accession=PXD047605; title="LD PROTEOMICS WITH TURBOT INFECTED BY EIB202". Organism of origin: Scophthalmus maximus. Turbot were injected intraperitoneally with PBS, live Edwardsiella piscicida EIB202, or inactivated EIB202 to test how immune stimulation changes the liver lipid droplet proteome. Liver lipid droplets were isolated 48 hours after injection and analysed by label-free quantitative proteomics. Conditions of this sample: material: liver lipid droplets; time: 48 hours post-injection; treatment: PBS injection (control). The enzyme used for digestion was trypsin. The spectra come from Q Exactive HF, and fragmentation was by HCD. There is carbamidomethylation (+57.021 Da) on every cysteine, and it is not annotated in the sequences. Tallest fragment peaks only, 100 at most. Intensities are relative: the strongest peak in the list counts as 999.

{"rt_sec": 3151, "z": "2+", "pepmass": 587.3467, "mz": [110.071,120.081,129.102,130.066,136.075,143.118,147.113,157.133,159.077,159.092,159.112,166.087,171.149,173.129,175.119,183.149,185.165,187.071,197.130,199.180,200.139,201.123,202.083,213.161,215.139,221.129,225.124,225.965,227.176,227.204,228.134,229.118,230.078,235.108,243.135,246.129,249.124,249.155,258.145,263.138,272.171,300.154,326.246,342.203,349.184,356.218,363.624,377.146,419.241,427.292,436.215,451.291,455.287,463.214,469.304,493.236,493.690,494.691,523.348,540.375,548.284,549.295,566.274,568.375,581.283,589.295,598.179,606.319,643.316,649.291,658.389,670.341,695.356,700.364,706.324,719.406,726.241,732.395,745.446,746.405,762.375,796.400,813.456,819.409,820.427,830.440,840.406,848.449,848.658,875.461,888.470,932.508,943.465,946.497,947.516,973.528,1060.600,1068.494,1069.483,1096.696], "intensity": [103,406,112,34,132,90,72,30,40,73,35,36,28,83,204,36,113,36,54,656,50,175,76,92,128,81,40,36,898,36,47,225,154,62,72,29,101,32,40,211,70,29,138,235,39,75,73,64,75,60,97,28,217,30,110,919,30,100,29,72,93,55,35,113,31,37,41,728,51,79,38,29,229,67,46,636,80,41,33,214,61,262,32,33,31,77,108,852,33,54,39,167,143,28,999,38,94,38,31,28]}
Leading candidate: LLVELLGSSSR (confidence 99%)
Precursor error: +2.0 ppm
Explained intensity: 61%
Bond coverage: 9 of 10
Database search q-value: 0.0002
Neutral mass: 1172.679 Da
Order not shown by the fragments: none
Peak assignments:
ion	m/z
y1	175.12
internal-LV-28	185.17
a2	199.18
internal-VE-28	201.12
internal-LV	213.16
internal-EL-28	215.14
internal-EL-18	225.12
b2	227.18
internal-VE	229.12
internal-EL	243.14
internal-LGS	258.15
b3	326.25
internal-LVE	342.20
y3	349.18
internal-ELL	356.22
a4	427.29
y4	436.22
b4	455.29
y5	493.24
a5	540.38
b5	568.38
y6-17	589.30
y6	606.32
y7	719.41
y8-18	830.44
y8	848.45
y9	947.52
y10	1060.60